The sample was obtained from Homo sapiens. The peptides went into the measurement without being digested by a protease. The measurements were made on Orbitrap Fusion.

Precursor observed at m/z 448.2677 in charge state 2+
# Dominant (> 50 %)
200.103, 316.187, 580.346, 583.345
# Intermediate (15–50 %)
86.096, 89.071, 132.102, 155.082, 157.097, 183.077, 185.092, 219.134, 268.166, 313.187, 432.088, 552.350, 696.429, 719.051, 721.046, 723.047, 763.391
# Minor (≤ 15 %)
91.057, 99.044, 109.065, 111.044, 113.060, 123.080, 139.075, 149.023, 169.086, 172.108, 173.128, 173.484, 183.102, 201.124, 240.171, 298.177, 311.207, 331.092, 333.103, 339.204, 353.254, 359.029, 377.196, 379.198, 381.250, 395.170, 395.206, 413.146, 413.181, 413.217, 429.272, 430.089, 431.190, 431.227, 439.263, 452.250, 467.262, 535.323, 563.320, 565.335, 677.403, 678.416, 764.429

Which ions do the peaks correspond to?
y3 at 316.187, b6 at 580.346, b2 at 200.103, y6 at 583.345, immonium L/I at 86.096, b3 at 313.187, LPG internal at 268.166, PS internal at 185.092, PG internal at 155.082, b2-NH3 at 183.077, y7 at 696.429, y1 at 132.102, y2 at 219.134, a6 at 552.350, PS-CO internal at 157.097, y6-H2O at 565.335, b5 at 467.262, y7-H2O at 678.416, b8 at 764.429, y3-H2O at 298.177, b6-NH3 at 563.320, LPGL internal at 381.250, parent-H2O^2+ at 439.263, QLP internal at 339.204, PGLPS internal at 452.250, b7 at 677.403, y2-H2O at 201.124, a2 at 172.108, y4 at 429.272

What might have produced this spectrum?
{"AQLPGLPSL": "99%"}